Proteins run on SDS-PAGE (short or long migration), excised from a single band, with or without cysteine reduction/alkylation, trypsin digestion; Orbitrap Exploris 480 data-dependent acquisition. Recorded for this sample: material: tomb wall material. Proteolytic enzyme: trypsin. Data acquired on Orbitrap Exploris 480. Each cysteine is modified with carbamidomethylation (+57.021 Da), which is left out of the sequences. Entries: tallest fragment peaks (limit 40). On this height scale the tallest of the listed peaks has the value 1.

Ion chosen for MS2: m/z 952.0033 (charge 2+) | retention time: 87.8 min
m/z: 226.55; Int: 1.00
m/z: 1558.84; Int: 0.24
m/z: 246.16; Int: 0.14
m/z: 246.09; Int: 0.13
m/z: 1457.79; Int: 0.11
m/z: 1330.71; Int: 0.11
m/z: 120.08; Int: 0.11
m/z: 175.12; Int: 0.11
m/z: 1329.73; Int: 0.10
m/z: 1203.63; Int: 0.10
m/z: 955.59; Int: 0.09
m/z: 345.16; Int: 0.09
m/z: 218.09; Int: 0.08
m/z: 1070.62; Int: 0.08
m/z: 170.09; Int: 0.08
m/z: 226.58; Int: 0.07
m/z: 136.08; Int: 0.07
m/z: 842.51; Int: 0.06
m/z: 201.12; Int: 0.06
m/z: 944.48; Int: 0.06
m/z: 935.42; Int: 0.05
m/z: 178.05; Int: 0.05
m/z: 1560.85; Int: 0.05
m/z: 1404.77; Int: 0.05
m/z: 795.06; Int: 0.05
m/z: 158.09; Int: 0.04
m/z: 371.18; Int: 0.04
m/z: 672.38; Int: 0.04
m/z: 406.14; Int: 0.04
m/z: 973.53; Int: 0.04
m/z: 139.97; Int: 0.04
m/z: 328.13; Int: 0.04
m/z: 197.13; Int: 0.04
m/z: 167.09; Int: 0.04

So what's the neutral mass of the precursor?
The neutral mass is 1901.992 Da, from (m/z − 1.00728) × 2.

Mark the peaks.
175.12 y1 +R
246.16 y2 +A
842.51 y8
955.59 y9 +L
1070.62 y10 +D
1329.73 y13 +STA
1457.79 y15 +GA
1558.84 y16 +T
246.09 b2 +NM
345.16 b3 +V
158.09 y1-NH3
328.13 b3-NH3
218.09 a2

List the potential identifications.
NMVTGASTADLGLVLVDAR (prob. 99%)

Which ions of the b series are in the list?
b2 and b3.

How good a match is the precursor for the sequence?
The calculated m/z comes out at 952.0013, for an error of +2.1 ppm.

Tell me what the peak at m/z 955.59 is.
Identity of m/z 955.59: y9 - the last 9 residues (LGLVLVDAR), charge 1+.